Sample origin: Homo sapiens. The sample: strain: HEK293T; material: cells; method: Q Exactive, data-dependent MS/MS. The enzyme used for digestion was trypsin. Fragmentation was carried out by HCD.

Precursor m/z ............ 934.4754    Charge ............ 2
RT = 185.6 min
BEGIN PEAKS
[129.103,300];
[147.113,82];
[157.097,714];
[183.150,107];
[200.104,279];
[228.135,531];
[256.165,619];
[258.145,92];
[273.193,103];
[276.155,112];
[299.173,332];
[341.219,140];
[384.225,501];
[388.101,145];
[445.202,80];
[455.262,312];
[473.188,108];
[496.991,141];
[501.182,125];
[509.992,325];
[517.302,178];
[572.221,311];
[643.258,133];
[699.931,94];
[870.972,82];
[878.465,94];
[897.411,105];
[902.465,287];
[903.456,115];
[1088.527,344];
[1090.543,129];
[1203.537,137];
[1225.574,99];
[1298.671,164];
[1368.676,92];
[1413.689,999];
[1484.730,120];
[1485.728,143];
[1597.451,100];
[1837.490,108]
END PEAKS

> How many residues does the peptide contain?
A total of 17 residues.

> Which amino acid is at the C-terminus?
K (lysine).

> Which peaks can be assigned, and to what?
a1+: 129.103
y1+: 147.113
b1+: 157.097
int QA: 200.104
int VQ: 228.135
b2+: 256.165
y2-H2O+: 258.145
y2+: 276.155
int VQA: 299.173
int VLQ: 341.219
b3+: 384.225
b4+: 455.262
y4+: 517.302
y8+: 902.465
y10+: 1088.527
y11+: 1203.537
y13+: 1413.689
y14+: 1484.730
y14+ 13C: 1485.728

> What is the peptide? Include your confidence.
[+43.0058]-LVQAPLDADGDNVLQEK (0.99)

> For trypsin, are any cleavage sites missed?
No, none.

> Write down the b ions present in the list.
b1, b2, b3 and b4.

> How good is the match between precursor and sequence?
By calculation the m/z is 934.4734, which means an error of +2.1 ppm.